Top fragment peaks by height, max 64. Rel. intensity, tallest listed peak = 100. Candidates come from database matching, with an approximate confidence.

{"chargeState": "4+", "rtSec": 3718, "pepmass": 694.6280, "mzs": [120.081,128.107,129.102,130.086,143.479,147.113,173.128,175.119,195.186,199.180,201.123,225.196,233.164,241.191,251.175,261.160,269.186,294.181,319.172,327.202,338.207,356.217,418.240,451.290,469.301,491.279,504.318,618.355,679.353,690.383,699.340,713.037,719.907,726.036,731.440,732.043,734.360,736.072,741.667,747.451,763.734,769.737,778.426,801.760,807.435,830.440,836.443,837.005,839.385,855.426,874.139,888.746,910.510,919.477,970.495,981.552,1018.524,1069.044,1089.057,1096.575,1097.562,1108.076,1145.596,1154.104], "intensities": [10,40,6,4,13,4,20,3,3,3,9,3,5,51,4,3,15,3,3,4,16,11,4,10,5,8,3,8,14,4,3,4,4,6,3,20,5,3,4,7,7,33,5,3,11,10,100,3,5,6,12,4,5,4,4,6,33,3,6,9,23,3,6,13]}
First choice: [Acetyl]-IISILGTPTKLENEQDAYSRPLFK 0.70
Precursor neutral mass: 2774.483 Da
Ion assignments: 836.443 -> y22(3+), 241.191 -> a2, 128.107 -> a1, 1018.524 -> y17(2+), 769.737 -> y20(3+), 1097.562 -> y19(2+), 173.128 -> internal IS-28, 732.043 -> y19(3+), 338.207 -> b3-18, 269.186 -> b2, 679.353 -> y17(3+), 1154.104 -> y20(2+), 874.139 -> y23(3+), 356.217 -> b3, 807.435 -> y21(3+), 451.290 -> b4-18, 120.081 -> imm F, 1096.575 -> y9, 201.123 -> internal IS, 491.279 -> y8(2+), 747.451 -> y6, 129.102 -> y1-18, 981.552 -> y8, 855.426 -> y14(2+), 1089.057 -> y19-17(2+), 1145.596 -> y20-17(2+), 233.164 -> internal LF-28, 734.360 -> y12(2+), 910.510 -> y7, 469.301 -> b4, 251.175 -> b2-18, 919.477 -> y15(2+), 713.037 -> y18(3+), 147.113 -> y1, 327.202 -> internal PTK, 130.086 -> y1-17, 504.318 -> y4, 1069.044 -> y18(2+), 261.160 -> internal LF, 294.181 -> y2

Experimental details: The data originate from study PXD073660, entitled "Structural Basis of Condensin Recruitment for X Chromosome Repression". Derived from Caenorhabditis elegans. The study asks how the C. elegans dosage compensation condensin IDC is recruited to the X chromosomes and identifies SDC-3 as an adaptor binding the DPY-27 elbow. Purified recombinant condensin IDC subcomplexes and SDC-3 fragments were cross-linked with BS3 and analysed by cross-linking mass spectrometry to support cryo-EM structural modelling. Conditions of this sample: treatment: BS3 cross-linking; dose: 0.5 mM BS3; extract: in-gel trypsin digest of cross-linked bands. Protease: trypsin. The data come from Orbitrap Ascend.